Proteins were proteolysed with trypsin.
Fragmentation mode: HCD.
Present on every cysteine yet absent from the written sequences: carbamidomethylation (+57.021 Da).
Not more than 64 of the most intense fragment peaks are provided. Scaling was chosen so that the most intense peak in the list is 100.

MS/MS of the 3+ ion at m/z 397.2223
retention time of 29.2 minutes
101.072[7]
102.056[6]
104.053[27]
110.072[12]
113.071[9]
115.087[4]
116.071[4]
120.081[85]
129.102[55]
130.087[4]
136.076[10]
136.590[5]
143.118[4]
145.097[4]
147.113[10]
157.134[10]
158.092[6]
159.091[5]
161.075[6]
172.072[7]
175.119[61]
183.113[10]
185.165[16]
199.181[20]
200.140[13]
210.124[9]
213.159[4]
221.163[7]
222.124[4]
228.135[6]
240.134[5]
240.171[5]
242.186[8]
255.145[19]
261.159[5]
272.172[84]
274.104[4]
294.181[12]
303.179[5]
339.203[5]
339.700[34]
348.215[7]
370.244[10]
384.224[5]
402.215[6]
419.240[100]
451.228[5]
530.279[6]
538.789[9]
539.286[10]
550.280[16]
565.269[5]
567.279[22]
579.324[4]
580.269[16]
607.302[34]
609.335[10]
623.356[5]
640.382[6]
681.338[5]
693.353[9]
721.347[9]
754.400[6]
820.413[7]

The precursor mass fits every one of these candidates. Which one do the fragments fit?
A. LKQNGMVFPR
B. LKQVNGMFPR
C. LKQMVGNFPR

B, that is, LKQVNGMFPR. b and y ions matched: 9 for A, 13 for B and 9 for C.

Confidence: 99%
Explained peaks: 419.240 = y3, 120.081 = imm. F, 272.172 = y2, 175.119 = y1, 607.302 = y5, 104.053 = imm. M, 255.145 = y2-NH3, 550.280 = y4, 200.140 = internal-QV-CO, 370.244 = b3, 539.286 = y9++ 13C, 538.789 = y9++, 721.347 = y6, 210.124 = y3++, 242.186 = b2, 101.072 = imm. Q, 172.072 = internal-NG, 820.413 = y7, 402.215 = y3-NH3, 228.135 = internal-QV, 158.092 = y1-NH3, 640.382 = b6, 530.279 = y9-NH3++, 623.356 = b6-NH3, 136.590 = y2++